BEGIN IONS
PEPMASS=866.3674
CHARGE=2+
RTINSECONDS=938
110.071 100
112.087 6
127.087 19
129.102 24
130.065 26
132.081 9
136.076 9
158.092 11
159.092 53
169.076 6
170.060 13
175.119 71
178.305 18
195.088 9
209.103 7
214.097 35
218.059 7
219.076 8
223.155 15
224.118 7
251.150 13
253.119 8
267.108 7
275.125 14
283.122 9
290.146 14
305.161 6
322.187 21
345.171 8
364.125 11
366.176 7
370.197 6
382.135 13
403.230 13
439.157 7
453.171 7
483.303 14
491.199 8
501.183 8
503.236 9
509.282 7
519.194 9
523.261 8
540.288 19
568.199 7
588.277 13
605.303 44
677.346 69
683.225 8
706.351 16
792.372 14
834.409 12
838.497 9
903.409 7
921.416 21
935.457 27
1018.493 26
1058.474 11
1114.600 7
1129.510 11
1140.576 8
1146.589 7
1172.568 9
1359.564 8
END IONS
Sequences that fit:
1. WWDDAHEDHHIDR (99%)
Modifications: none; Backbone bonds with an ion: 10 of 12; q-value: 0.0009; Cleavage: one end was not made by the enzyme
Annotated peaks:
H immonium: 110.07
y1: 175.12
y5: 677.35
W immonium: 159.09
y7: 921.42
y4: 540.29
internal HI-CO: 223.16
internal HH: 275.13
y2: 290.15
y6: 792.37
y3: 403.23
internal HI: 251.15
internal HED: 382.14
y9: 1129.51
y8: 1058.47
internal HED-H2O: 364.13
y1-NH3: 158.09
b8-H2O++: 519.19
internal DHHI: 503.24
y11: 1359.56
y4-NH3: 523.26
a2: 345.17
internal HE: 267.11
internal AH: 209.10
internal DAHE: 453.17
internal HID: 366.18
internal DDAH: 439.16
y7-H2O: 903.41
R-NH3 immonium: 112.09

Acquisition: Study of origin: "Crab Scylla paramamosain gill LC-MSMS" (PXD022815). In terms of species, the sample is from Scylla paramamosain. The digestion used trypsin. MS instrument: Orbitrap Fusion Lumos | fragmentation: HCD.